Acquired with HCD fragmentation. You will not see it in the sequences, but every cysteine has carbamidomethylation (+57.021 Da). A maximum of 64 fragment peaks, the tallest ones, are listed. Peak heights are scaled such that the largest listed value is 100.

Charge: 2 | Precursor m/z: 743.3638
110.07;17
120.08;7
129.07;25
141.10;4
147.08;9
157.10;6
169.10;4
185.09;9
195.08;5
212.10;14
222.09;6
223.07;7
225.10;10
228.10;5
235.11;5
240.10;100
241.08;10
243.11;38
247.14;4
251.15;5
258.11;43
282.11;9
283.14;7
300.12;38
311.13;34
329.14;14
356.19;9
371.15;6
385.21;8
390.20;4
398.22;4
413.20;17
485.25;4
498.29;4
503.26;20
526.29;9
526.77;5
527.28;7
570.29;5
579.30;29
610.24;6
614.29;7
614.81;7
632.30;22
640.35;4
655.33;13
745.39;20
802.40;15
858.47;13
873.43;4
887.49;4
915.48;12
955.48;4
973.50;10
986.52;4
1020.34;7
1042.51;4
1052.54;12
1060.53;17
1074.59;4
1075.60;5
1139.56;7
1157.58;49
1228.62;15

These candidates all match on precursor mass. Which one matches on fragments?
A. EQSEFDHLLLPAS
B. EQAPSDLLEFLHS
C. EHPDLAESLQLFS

The peptide is EQAPSDLLEFLHS (B). Matched b and y ions by option: 4 for A, 14 for B and 0 for C.

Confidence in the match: 99%
Explained peaks: 110.07 is imm H; 120.08 is imm F; 141.10 is AP-CO internal; 157.10 is PS-CO internal; 169.10 is AP internal; 185.09 is PS internal; 225.10 is y2-H2O+; 240.10 is b2-H2O+; 241.08 is b2-NH3+; 243.11 is y2+; 251.15 is LH internal; 258.11 is b2+; 282.11 is PSD-H2O internal; 300.12 is PSD internal; 311.13 is b3-H2O+; 329.14 is b3+; 356.19 is y3+; 371.15 is APSD internal; 390.20 is LEF internal; 398.22 is FLH internal; 413.20 is PSDL internal; 485.25 is y4-H2O+; 503.26 is y4+; 526.29 is PSDLL internal; 570.29 is y10-H2O++; 579.30 is y10++; 610.24 is b6-H2O+; 614.29 is y5-H2O+; 614.81 is y11++; 632.30 is y5+; 655.33 is PSDLLE internal; 745.39 is y6+; 858.47 is y7+; 955.48 is y8-H2O+; 973.50 is y8+; 1042.51 is y9-H2O+; 1060.53 is y9+; 1139.56 is y10-H2O+; 1157.58 is y10+; 1228.62 is y11+